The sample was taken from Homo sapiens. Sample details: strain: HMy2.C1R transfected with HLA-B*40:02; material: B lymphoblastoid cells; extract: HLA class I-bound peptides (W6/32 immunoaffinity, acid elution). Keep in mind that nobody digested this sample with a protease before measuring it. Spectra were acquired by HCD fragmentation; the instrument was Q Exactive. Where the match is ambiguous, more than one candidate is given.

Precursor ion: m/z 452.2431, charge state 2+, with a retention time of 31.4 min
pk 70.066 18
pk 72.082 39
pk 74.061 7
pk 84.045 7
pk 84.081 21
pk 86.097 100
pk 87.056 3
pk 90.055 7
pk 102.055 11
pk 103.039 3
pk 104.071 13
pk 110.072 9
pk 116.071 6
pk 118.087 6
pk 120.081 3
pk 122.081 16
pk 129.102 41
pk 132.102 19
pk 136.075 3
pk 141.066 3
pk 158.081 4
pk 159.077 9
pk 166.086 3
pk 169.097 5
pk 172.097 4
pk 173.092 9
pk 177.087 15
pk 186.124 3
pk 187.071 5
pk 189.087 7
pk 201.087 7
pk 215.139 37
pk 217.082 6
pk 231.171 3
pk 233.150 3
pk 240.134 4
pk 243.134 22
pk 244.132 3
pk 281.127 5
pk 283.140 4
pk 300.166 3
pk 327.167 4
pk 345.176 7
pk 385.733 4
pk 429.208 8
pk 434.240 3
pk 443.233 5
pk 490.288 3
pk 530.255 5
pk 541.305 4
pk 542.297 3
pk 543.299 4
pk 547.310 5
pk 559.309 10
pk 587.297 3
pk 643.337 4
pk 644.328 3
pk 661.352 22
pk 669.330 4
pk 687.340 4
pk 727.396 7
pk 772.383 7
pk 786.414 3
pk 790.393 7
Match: LENGKETL
Reliability: 0.90
Close rivals: KDTTLPASA, 0.05
Modifications: none
Calculated mass: 902.4709 Da
Mass error: +0.8 ppm
Share of listed intensity explained: 49%
Bond coverage: 7 of 7
Order taken from the database: none
Labelled peaks for the first candidate: 132.102 is y1 | 233.150 is y2 | 490.288 is y4 | 547.310 is y5 | 661.352 is y6 | 790.393 is y7 | 243.134 is b2 | 542.297 is b5 | 772.383 is b7 | 643.337 is y6-H2O | 644.328 is y6-NH3 | 327.167 is b6-H2O++ | 215.139 is a2 | 443.233 is p-H2O++ | 300.166 is internal-NGK | 429.208 is internal-ENGK | 74.061 is imm T | 84.045 is imm E-H2O | 84.081 is imm K-NH3 | 86.097 is imm L/I | 87.056 is imm N | 102.055 is imm E